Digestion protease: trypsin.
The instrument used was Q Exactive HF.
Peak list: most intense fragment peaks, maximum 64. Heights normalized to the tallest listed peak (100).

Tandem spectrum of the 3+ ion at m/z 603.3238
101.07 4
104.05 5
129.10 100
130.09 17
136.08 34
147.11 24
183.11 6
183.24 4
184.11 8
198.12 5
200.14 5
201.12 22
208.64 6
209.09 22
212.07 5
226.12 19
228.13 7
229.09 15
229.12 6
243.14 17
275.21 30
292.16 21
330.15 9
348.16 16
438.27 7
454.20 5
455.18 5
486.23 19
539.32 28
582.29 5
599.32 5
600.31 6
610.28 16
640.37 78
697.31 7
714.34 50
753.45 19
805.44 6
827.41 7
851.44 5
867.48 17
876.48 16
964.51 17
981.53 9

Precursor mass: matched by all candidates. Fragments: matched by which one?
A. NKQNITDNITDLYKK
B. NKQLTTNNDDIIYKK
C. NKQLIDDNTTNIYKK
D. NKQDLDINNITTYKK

NKQDLDINNITTYKK, listed as D.

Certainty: 99%
Interpreted peaks: 101.07 immonium Q | 129.10 y_1-H2O | 130.09 y_1-NH3 | 136.08 immonium Y | 147.11 y_1 | 200.14 internal IN-CO | 201.12 internal DL-CO | 226.12 b_2-NH3 | 228.13 internal IN | 229.09 internal NN | 229.12 internal DL | 243.14 b_2 | 275.21 y_2 | 292.16 internal YK | 438.27 y_3 | 486.23 b_4 | 539.32 y_4 | 582.29 b_5-NH3 | 599.32 b_5 | 640.37 y_5 | 697.31 b_6-NH3 | 714.34 b_6 | 753.45 y_6 | 867.48 y_7 | 964.51 y_8-NH3 | 981.53 y_8